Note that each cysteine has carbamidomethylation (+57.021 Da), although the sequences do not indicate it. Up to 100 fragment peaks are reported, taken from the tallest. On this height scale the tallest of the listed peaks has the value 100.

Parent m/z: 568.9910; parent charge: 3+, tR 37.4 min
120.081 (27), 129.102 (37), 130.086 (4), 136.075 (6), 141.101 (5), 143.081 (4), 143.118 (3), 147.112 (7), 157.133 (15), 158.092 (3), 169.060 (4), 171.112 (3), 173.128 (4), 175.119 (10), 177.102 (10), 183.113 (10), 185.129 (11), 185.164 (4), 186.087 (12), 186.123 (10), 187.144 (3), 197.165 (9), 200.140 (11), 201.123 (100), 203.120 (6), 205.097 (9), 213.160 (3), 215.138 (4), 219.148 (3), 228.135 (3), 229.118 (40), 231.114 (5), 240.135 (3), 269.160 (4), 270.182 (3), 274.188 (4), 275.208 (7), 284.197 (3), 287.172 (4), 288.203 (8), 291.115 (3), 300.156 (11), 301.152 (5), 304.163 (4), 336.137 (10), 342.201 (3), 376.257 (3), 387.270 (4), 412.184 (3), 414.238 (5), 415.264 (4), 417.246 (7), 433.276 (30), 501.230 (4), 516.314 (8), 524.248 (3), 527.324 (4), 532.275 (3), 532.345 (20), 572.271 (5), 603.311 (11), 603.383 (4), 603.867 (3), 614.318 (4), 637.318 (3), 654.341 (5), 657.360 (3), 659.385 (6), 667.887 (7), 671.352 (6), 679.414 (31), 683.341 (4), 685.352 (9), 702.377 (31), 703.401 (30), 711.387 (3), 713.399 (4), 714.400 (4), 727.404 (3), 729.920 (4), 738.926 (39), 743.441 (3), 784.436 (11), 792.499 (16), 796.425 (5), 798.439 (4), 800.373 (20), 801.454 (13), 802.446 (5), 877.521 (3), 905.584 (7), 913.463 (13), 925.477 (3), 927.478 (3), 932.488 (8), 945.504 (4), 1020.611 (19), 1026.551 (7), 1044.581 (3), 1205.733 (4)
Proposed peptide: DLAAEGKDILFVGTKK
Reliability: almost certain, 99%
Mods: none
Molecular formula: C77H129N19O24
Theoretical neutral mass: 1703.9458 Da
Mass error: +3.2 ppm
Source protein: Small ribosomal subunit protein uS2 (rpsB, E6MFE3)
Position in protein: 76-91
Species: Pseudoramibacter alactolyticus
Observed mass: 1703.951 Da
Order not fixed by the main ion series: D1-L2, G6-K7
Identified fragments: [(120.081, "imm(F)"), (129.102, "y1-H2O"), (130.086, "y1-NH3"), (143.081, "AA internal"), (147.112, "y1"), (157.133, "LA-CO internal"), (185.129, "LA internal"), (186.123, "GK internal"), (201.123, "a2"), (229.118, "b2"), (269.160, "GTK-H2O internal"), (275.208, "y2"), (287.172, "GTK internal"), (300.156, "b3"), (301.152, "GKD internal"), (342.201, "DIL internal"), (376.257, "y3"), (414.238, "GKDI internal"), (415.264, "y4-H2O"), (433.276, "y4"), (532.345, "y5"), (657.360, "a7"), (667.887, "y12++"), (679.414, "y6"), (685.352, "b7"), (703.401, "y13++"), (729.920, "y14-H2O++"), (738.926, "y14++"), (792.499, "y7"), (800.373, "b8"), (905.584, "y8"), (913.463, "b9"), (1020.611, "y9"), (1026.551, "b10"), (1205.733, "y11")]

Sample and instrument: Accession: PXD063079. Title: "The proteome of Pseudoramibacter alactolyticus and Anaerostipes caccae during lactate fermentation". The study's record names Anaerostipes caccae and Pseudoramibacter alactolyticus. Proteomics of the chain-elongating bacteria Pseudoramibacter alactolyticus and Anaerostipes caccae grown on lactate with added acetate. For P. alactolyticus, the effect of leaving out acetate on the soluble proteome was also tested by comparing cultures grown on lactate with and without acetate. Experimental condition: material: cells; time: mid-exponential phase. Proteins were proteolysed with trypsin. Run on Q Exactive, fragmented with HCD.